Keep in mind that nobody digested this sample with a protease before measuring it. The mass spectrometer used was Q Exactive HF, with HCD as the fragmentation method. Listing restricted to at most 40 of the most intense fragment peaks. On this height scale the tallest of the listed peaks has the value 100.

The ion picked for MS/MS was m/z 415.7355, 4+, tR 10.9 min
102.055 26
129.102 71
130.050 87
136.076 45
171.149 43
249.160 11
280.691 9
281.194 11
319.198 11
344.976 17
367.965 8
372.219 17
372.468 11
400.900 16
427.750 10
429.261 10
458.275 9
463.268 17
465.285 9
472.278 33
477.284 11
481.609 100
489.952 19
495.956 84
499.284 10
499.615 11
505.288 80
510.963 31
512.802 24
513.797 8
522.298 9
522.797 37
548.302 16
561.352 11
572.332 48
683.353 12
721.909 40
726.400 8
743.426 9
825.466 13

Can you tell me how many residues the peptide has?
13 residues.

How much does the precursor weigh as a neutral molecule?
Evaluating 4 × (m/z − 1.00728) gives 1658.913 Da.

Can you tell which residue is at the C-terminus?
That is glutamine (Q).

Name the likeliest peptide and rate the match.
YLRKPEKERIEAQ
Posterior probability: 95%

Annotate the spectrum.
{"b4": 561.352, "b7 2+": 458.275, "b8 2+": 522.797, "b9 3+": 400.900, "b11 2+": 721.909, "b11 3+": 481.609, "b12 3+": 505.288, "y1-NH3": 130.050, "a2": 249.160, "immonium E": 102.055, "immonium Y": 136.076}